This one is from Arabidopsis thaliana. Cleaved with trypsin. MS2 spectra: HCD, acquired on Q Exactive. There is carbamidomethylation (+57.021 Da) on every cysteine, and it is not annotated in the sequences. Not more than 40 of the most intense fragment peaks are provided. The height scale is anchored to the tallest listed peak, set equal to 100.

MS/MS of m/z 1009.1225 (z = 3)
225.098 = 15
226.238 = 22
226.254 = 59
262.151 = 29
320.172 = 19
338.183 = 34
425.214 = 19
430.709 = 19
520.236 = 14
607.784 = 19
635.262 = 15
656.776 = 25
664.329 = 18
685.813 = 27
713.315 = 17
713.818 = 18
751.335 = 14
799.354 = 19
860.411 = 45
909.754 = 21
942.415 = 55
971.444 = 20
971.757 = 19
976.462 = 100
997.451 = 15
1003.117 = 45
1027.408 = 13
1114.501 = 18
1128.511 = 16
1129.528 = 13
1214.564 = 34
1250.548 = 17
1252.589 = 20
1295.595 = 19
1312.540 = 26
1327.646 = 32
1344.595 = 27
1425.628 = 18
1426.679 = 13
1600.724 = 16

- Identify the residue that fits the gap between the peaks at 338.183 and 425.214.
  For a gap of 87.031, the match is serine (S), with residue mass 87.032.

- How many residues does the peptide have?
  Number of residues: 27.

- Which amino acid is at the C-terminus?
  R, that is, arginine.

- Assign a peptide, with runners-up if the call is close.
  1. ISHSTGSETLDQNMVLGEVS[+79.9663]PKDEESR, confident, 99%

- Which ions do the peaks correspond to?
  {"int SH": 225.098, "y2": 262.151, "b3-H2O": 320.172, "b3": 338.183, "b4": 425.214, "y7++": 430.709, "y4": 520.236, "y11-H3PO4++": 607.784, "y5": 635.262, "y11++": 656.776, "y12-H3PO4++": 664.329, "b13++": 685.813, "y12++": 713.315, "y12++ isotope": 713.818, "b14++": 751.335, "b8": 799.354, "y7": 860.411, "y25+++": 942.415, "p-H3PO4+++": 976.462, "p-H2O+++": 1003.117, "y8": 1027.408, "b11": 1128.511, "y20-H3PO4++": 1129.528, "y11-H3PO4": 1214.564, "y22++": 1250.548, "y24-H3PO4++": 1295.595, "y11": 1312.540, "y12-H3PO4": 1327.646, "y24++": 1344.595, "y12": 1425.628, "b15": 1600.724}